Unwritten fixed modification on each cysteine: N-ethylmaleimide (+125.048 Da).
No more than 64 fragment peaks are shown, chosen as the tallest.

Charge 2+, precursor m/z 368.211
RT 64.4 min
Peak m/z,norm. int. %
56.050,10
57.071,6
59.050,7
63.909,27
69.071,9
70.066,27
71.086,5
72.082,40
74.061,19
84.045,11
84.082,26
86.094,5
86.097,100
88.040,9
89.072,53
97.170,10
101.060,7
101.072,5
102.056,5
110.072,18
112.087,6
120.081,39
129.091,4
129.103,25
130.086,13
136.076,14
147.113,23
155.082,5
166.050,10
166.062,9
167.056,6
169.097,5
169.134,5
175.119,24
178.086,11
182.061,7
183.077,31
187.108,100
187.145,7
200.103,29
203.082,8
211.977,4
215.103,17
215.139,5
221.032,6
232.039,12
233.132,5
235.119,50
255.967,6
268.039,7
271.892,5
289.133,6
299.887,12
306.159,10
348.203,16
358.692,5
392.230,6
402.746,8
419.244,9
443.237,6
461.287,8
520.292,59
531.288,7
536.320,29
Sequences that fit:
1. AQPHLLG - possible
Fragment assignments: 86.097 -> immonium L/I | 183.077 -> b2-NH3 | 200.103 -> b2 | 536.320 -> y5 | 70.066 -> immonium P | 110.072 -> immonium H | 348.203 -> PHL internal | 84.045 -> immonium Q-NH3 | 461.287 -> PHLL internal | 101.072 -> immonium Q

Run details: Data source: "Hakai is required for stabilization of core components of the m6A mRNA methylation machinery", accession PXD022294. Taxon: Drosophila melanogaster. The sample: strain: S2R+; material: cells; genotype: control knockdown (lacZ dsRNA). Protease: trypsin. Recorded with HCD fragmentation (instrument: Q Exactive Plus).